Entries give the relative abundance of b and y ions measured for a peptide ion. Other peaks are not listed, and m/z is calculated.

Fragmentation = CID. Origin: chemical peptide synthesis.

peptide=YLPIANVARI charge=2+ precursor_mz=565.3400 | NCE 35
277.155 9 b2
288.203 2 y2
359.240 2 y3
427.266 100 y8^2
487.292 1 b4
499.793 17 b9^2
572.352 3 y5
643.389 5 y6
756.473 1 y7
771.440 1 b7
853.525 25 y8

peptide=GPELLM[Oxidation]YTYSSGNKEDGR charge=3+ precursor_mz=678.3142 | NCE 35
232.140 11 y2
284.124 17 b3
347.167 4 y3
359.678 1 y6^2
397.208 9 b4
431.704 5 y8^2
475.220 5 y9^2
476.210 5 y4
510.292 12 b5
556.752 7 y10^2
604.305 3 y5
607.276 18 y11^2
657.328 25 b6
688.807 23 y12^2
718.348 2 y6
762.325 83 y13^2
775.369 2 y7
779.366 2 b14^2
818.867 100 y14^2
820.391 33 b7
843.888 9 b15^2
862.401 2 y8
875.409 57 y15^2
901.401 8 b16^2
921.439 2 b8
929.912 1 b17^2
939.931 28 y16^2
949.433 2 y9
1112.497 2 y10

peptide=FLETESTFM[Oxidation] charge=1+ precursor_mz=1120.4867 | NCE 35
313.122 6 y2
390.202 13 b3
414.169 21 y3
491.250 17 b4
501.201 49 y4
620.293 70 b5
630.244 19 y5
707.325 43 b6
731.292 55 y6
808.372 68 b7
860.334 30 y7
955.441 100 b8
973.418 4 y8

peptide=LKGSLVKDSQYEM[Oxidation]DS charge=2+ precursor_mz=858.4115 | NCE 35
368.112 12 y3
386.240 3 b4
497.155 6 y4
499.324 6 b5
598.392 29 b6
610.338 3 b11^2
660.218 13 y5
665.795 3 y11^2
674.859 19 b12^2
709.311 4 y12^2
726.487 24 b7
737.822 3 y13^2
748.377 35 b13^2
788.277 7 y6
801.869 16 y14^2
805.890 100 b14^2
841.514 28 b8
875.309 7 y7
928.546 10 b9
990.336 6 y8
1056.605 32 b10
1118.431 38 y9
1217.499 16 y10
1219.668 34 b11
1330.583 7 y11
1348.711 26 b12
1417.615 12 y12
1474.637 29 y13

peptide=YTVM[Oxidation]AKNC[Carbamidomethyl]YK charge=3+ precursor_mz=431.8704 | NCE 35
147.113 1 y1
265.118 14 b2
392.195 4 y6^2
412.702 1 b7^2
465.712 11 y7^2
515.246 93 y8^2
565.770 100 y9^2
584.250 3 y4
783.382 1 y6

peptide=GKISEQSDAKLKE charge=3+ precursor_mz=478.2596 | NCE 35
148.060 8 y1
186.124 21 b2
195.123 3 y3^2
258.145 3 b5^2
259.171 4 y4^2
276.155 7 y2
294.689 47 y5^2
299.208 14 b3
322.174 3 b6^2
352.203 3 y6^2
386.240 5 b4
389.239 11 y3
395.719 4 y7^2
423.204 4 b8^2
458.722 16 b9^2
459.748 18 y8^2
515.282 20 b5
517.334 8 y4
522.770 4 b10^2
524.269 11 y9^2
567.786 68 y10^2
579.312 13 b11^2
588.372 68 y5
624.328 100 y11^2
643.341 46 b6
703.398 7 y6
730.373 1 b7
790.430 13 y7
845.400 17 b8
916.437 3 b9
918.489 4 y8
1157.616 1 b11

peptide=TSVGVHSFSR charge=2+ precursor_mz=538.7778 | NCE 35
175.119 2 y1
189.087 3 b2
262.151 4 y2
288.155 2 b3
317.159 8 y5^2
345.177 8 b4
366.693 3 y6^2
395.204 33 y7^2
408.206 5 b8^2
409.219 11 y3
444.245 95 b5
488.254 18 y9^2
496.251 39 y4
581.304 14 b6
633.310 100 y5
668.336 4 b7
732.379 16 y6
789.400 59 y7
815.405 3 b8
888.469 13 y8
902.437 3 b9

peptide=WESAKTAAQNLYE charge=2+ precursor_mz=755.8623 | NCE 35
311.124 49 y2
316.129 16 b2
403.161 5 b3
424.208 5 y3
474.198 5 b4
487.241 2 b9^2
519.267 6 y9^2
538.251 17 y4
544.262 16 b10^2
554.785 3 y10^2
598.301 3 y11^2
600.804 32 b11^2
602.293 15 b5
662.823 6 y12^2
666.309 20 y5
682.336 100 b12^2
703.341 16 b6
737.346 15 y6
774.378 22 b7
808.384 8 y7
845.415 28 b8
909.431 11 y8
973.474 50 b9
1037.526 10 y9
1087.517 17 b10
1108.563 8 y10
1195.595 31 y11
1200.601 71 b11
1324.638 1 y12
1363.664 2 b12

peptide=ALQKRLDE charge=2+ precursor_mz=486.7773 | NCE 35
148.060 1 y1
185.128 10 b2
263.087 4 y2
299.195 1 b5^2
313.187 5 b3
330.687 1 y5^2
355.737 3 b6^2
376.171 3 y3
394.717 19 y6^2
413.251 100 b7^2
451.259 24 y7^2
532.273 17 y4
597.383 6 b5
660.367 34 y5
710.467 5 b6
788.426 27 y6
825.494 2 b7

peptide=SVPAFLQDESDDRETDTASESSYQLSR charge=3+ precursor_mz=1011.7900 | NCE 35
666.357 14 y5
753.389 21 y6
840.421 21 y7
865.403 7 y15^2
903.395 14 b16^2
922.917 21 y16^2
969.464 14 y8
980.430 36 y17^2
989.437 14 b18^2
1023.946 14 y18^2
1056.496 36 y9
1088.467 29 y19^2
1097.475 7 b20^2
1127.533 14 y10
1140.991 7 b21^2
1145.981 29 y20^2
1210.010 29 y21^2
1228.580 14 y11
1266.552 50 y22^2
1330.068 14 b24^2
1340.086 29 y23^2
1375.605 14 y24^2
1386.610 14 b25^2
1424.131 100 y25^2
1430.126 7 b26^2

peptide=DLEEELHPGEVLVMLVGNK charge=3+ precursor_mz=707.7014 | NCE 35
229.118 6 b2
261.156 2 y2
318.177 10 y3
358.161 4 b3
380.723 2 y7^2
417.246 13 y4
437.265 3 y8^2
482.225 2 b8^2
487.203 4 b4
510.735 1 b9^2
530.330 11 y5
551.320 1 y10^2
575.257 4 b10^2
579.831 2 y11^2
616.246 6 b5
624.791 9 b11^2
628.358 14 y12^2
661.370 26 y6
681.333 28 b12^2
696.887 19 y13^2
729.330 4 b6
730.867 30 b13^2
753.429 13 y14^2
760.439 21 y7
796.387 19 b14^2
817.950 14 y15^2
852.929 33 b15^2
866.389 9 b7
873.523 14 y8
882.472 49 y16^2
902.464 35 b16^2
930.974 6 b17^2
946.993 100 y17^2
972.591 2 y9
987.996 1 b18^2
1003.535 7 y18^2
1020.463 1 b9
1149.506 3 b10
1248.574 5 b11
1255.708 1 y12
1361.658 3 b12
1460.727 1 b13

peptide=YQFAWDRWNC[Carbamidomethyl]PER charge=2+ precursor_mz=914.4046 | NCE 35
292.129 11 b2
401.214 12 y3
439.198 10 b3
484.225 1 b7^2
509.238 100 y7^2
561.245 11 y4
566.751 1 y8^2
634.286 1 b9^2
659.791 5 y9^2
675.288 15 y5
695.309 7 y10^2
696.314 4 b5
714.301 1 b10^2
768.844 18 y11^2
811.341 13 b6
827.349 3 b12^2
832.873 2 y12^2
861.367 54 y6
967.442 14 b7
1017.468 41 y7
1153.521 6 b8
1267.564 15 b9
1318.575 1 y9
1427.595 15 b10
1653.690 29 b12

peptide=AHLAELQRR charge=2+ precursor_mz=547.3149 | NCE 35
175.119 42 y1
209.103 100 b2
286.685 3 y4^2
322.187 76 b3
331.220 8 y2
351.206 3 y5^2
386.725 8 y6^2
393.224 21 b4
443.267 45 y7^2
459.279 11 y3
460.259 11 b8^2
511.796 39 y8^2
522.267 55 b5
572.363 53 y4
635.351 18 b6
701.405 16 y5
763.410 13 b7
772.442 21 y6
885.526 21 y7
919.511 97 b8